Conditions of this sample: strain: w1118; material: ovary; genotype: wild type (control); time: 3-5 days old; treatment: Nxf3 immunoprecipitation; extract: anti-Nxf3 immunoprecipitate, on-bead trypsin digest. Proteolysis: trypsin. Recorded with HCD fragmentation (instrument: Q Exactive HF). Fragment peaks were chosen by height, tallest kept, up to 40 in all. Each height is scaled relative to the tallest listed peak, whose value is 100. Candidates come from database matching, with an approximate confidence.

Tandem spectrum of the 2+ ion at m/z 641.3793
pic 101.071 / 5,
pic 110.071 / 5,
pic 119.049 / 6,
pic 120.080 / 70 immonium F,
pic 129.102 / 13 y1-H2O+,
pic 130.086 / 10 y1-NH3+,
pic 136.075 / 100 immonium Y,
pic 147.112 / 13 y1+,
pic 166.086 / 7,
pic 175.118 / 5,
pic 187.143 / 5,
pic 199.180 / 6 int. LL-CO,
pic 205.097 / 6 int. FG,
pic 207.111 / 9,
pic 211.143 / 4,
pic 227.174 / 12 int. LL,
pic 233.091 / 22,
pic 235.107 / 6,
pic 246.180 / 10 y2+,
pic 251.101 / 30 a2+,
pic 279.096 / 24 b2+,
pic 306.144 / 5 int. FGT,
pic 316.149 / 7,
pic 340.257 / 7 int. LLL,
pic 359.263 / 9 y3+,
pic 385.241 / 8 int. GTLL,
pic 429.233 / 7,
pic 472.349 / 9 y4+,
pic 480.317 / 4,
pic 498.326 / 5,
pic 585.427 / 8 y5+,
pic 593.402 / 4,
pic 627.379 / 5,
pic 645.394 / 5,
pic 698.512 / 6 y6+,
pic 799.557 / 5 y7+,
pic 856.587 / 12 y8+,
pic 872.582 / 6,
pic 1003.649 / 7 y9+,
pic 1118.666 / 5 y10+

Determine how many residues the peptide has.
11 residues long.

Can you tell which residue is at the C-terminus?
K, lysine.

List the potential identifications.
YDFGTLLLLVK
Est. probability: 99%